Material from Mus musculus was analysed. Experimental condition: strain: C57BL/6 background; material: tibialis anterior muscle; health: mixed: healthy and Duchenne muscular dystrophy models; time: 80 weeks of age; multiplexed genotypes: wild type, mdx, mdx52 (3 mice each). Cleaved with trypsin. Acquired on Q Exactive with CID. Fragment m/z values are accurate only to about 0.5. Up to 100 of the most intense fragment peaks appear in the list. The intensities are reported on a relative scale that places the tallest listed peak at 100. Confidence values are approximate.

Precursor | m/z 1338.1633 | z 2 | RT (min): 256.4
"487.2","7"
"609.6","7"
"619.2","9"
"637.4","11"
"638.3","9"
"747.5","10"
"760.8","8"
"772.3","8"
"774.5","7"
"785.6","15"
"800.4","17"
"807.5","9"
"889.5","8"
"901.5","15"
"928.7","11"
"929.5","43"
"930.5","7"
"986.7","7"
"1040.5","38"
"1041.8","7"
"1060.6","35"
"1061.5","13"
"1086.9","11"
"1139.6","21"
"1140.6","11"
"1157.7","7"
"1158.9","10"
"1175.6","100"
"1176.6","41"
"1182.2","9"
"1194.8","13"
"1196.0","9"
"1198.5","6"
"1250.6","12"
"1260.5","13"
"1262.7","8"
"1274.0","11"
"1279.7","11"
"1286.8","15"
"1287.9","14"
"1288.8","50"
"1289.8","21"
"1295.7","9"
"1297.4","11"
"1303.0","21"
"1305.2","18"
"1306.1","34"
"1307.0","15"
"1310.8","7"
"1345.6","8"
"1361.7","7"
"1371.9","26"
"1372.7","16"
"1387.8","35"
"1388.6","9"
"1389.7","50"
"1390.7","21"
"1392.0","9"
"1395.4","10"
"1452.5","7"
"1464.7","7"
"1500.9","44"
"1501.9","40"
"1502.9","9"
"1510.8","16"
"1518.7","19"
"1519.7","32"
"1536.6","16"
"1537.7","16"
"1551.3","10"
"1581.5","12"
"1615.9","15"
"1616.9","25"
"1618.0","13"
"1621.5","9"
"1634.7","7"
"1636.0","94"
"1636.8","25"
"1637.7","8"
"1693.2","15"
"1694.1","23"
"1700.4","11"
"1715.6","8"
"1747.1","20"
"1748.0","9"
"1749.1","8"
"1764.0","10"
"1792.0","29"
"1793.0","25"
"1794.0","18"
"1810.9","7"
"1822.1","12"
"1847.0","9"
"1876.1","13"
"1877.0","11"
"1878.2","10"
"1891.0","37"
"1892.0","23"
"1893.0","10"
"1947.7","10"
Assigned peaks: y7 at 785.6, y10 at 1040.5, y11 at 1139.6, y12 at 1286.8, y13 at 1387.8, y14 at 1500.9, y15 at 1615.9, y16 at 1747.1, y17 at 1876.1, b3 at 637.4, b4 at 800.4, b5 at 929.5, b6 at 1060.6, b7 at 1175.6, b8 at 1288.8, b9 at 1389.7, b10 at 1536.6, b11 at 1636.0, b13 at 1792.0, b14 at 1891.0, b7-H2O at 1157.7, b10-H2O at 1518.7, a5 at 901.5, a9 at 1361.7, a13 at 1764.0, b5 isotope at 930.5, b6 isotope at 1061.5, y11 isotope at 1140.6, b7 isotope at 1176.6, y12 isotope at 1287.9, b8 isotope at 1289.8, b9 isotope at 1390.7, y14 isotope at 1501.9, b10 isotope at 1537.7, b11 isotope at 1636.8, y16 isotope at 1748.0, b13 isotope at 1793.0, y17 isotope at 1877.0, b14 isotope at 1892.0
Assignment: [+229.1629]-FMEYEMDLTFVGVVGMLDPPR
Certainty: almost certain, 99%
Close rivals: none found
Calculated mass: 2674.3048 Da
Error: +2.7 ppm
Explained intensity: 59%
Residues whose order the peaks leave open: F1-E3, G12-V13, G15-R21